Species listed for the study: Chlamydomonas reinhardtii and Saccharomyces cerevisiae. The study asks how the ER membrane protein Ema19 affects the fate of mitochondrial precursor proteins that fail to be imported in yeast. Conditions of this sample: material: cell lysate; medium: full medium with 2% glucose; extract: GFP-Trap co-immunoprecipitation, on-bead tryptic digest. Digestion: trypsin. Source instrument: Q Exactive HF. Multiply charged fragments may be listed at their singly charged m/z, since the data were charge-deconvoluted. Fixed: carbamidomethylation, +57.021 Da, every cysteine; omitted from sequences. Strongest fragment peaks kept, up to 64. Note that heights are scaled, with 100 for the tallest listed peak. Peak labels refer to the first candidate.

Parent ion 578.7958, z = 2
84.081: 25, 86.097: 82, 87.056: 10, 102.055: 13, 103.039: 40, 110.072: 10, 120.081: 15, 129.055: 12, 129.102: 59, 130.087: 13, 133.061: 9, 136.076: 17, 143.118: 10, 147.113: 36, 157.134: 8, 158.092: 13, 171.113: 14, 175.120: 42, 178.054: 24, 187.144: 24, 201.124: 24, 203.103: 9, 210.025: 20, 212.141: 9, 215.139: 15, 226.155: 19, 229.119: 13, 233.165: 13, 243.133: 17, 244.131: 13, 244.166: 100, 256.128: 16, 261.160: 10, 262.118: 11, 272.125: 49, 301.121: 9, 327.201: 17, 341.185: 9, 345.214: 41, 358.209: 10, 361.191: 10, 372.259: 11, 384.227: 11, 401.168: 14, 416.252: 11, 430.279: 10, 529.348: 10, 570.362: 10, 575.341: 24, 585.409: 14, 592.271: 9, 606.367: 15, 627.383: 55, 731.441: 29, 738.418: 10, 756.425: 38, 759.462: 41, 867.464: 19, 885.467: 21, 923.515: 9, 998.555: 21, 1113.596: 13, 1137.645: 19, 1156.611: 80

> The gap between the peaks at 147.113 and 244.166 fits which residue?
Difference 97.053, in line with proline (P) (residue mass 97.053).

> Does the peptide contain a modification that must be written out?
Yes; carbamylation on the N-terminus.

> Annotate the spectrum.
y1 147.11, y2 244.17, y3 372.26, y5 570.36, y6 627.38, y7 756.43, y8 885.47, y9 998.56, b2 272.13, b3 401.17, y1-H2O 129.10, y1-NH3 130.09, y2-H2O 226.16, y7-H2O 738.42, y8-H2O 867.46, a2 244.13, int(GPT) 256.13, int(PTK) 327.20, int(GPTK) 384.23, immonium K-NH3 84.08, immonium L/I 86.10, immonium E 102.06

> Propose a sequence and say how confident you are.
(+43.01)-DLEEGPTKPK
Estimated probability: 0.85

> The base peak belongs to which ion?
What appears at m/z 244.166 is y2, namely the last 2 residues (PK), charge 1+.

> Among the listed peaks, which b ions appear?
b2 and b3.